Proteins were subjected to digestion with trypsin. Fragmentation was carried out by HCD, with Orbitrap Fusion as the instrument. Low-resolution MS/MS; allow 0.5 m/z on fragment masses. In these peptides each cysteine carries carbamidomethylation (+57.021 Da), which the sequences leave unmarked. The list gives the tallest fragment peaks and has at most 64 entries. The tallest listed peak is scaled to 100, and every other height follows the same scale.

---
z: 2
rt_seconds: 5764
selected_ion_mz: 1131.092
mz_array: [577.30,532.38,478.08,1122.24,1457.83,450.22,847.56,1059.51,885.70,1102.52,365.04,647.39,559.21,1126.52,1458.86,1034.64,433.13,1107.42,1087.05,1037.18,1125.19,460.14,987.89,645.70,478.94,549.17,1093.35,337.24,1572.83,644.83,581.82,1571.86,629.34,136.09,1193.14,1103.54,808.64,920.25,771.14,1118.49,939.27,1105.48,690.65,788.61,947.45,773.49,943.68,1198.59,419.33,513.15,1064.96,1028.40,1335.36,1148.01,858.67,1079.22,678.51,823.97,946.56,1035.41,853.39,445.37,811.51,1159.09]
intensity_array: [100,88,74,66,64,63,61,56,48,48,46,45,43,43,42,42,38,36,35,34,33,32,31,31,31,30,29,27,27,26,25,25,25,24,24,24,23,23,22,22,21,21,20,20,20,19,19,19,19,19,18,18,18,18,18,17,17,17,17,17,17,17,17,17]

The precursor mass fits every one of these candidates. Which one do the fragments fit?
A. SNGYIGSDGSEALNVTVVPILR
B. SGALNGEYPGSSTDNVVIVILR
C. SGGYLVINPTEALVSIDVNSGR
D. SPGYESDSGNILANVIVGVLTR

Option C. Ion types: b and y; matched: 1 for A, 4 for B, 12 for C and 2 for D.

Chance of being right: 0.99
Peaks accounted for: Imm-Y (136.09); a4 (337.24); b4 (365.04); y4 (433.13); a5 (450.22); b5-H2O (460.14); b5 (478.08); b5+i (478.94); y5 (532.38); a6 (549.17); b6-H2O (559.21); b6 (577.30); y6-H2O (629.34); y6 (647.39); y8 (847.56); y9 (946.56); y10 (1059.51); parent-H2O²⁺ (1122.24); y14 (1457.83); y14+i (1458.86); y15 (1571.86); y15+i (1572.83)